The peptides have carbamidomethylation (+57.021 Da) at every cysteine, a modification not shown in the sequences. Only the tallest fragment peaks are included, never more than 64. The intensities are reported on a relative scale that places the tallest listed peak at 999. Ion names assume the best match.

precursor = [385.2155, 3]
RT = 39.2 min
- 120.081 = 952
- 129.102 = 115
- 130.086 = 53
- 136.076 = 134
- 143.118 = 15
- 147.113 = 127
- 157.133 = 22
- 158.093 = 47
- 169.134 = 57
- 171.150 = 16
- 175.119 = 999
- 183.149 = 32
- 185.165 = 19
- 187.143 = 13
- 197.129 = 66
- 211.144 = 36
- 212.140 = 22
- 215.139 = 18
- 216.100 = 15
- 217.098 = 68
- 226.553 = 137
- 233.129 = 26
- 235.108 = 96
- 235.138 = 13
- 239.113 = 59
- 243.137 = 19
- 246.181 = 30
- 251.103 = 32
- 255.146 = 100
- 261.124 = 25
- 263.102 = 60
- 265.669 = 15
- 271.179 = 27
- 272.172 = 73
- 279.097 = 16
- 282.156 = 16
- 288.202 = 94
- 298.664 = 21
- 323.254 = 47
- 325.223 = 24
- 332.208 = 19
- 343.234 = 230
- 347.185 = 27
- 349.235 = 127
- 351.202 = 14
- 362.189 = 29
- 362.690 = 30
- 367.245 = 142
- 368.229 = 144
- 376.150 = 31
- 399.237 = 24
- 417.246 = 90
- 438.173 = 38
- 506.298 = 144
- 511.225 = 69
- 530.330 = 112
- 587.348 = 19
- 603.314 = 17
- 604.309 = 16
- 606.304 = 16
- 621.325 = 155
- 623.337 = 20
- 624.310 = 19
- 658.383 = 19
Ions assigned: y1+ +R (175.119); y2+ +L (288.202); y3+ +E (417.246); y4+ +L (530.330); y4++ (265.669); b2+ +TH (239.113); b5+ +SQG (511.225); b6+ +L (624.310); y1-NH3+ (158.093); y2-NH3+ (271.179); y3-H2O+ (399.237); b6-H2O+ (606.304)
Proposed sequence: THSQGLLELR
Confidence in the match: 99%
Alternatives: -
Modifications: none
Chemical formula: C49H84N16O16
Theoretical neutral mass: 1152.6251 Da
Mass error: -0.4 ppm
Bonds covered: 6 of 9
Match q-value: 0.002

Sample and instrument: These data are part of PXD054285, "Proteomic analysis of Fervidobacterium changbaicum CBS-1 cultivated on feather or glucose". The sample was taken from Fervidobacterium changbaicum. Cleaved with trypsin. Spectra were acquired on Orbitrap Exploris 480.